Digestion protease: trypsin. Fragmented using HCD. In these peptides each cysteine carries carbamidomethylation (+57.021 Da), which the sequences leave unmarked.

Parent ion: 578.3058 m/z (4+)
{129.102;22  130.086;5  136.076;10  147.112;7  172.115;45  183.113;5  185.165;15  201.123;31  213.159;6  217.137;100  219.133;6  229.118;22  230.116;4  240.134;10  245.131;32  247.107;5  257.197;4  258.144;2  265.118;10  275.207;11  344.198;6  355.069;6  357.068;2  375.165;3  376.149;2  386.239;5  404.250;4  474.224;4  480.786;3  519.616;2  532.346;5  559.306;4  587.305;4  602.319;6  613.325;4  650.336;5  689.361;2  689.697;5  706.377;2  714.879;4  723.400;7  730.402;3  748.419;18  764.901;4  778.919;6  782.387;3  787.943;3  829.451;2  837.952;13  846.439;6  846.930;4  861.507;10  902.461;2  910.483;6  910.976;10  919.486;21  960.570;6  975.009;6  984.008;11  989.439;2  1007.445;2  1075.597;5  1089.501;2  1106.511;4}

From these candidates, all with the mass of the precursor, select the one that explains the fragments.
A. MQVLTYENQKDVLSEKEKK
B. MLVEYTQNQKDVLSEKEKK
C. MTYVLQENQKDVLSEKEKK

The answer is MLVEYTQNQKDVLSEKEKK, option B.

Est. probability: 99%
Assigned peaks: 217.137 is a2, 245.131 is b2, 201.123 is int. LS, 229.118 is int. VE, 129.102 is y1-H2O, 919.486 is y15^2+, 748.419 is y6, 185.165 is int. LV-CO, 837.952 is y14^2+, 275.207 is y2, 984.008 is y16^2+, 240.134 is int. EK-H2O, 861.507 is y7, 265.118 is int. YT, 910.976 is y15-NH3^2+, 136.076 is imm(Y), 147.112 is y1, 723.400 is y12^2+, 778.919 is y13-NH3^2+, 213.159 is int. LV, 910.483 is y15-H2O^2+, 344.198 is b3, 960.570 is y8, 975.009 is y16-H2O^2+, 1075.597 is y9, 386.239 is y3-H2O, 532.346 is y4, 130.086 is y1-NH3, 247.107 is int. YT-H2O, 183.113 is int. LS-H2O, 613.325 is y15^3+, 257.197 is y2-H2O, 404.250 is y3, 480.786 is y8^2+, 730.402 is y6-H2O, 689.361 is y17^3+, 1089.501 is b9-H2O, 258.144 is int. EK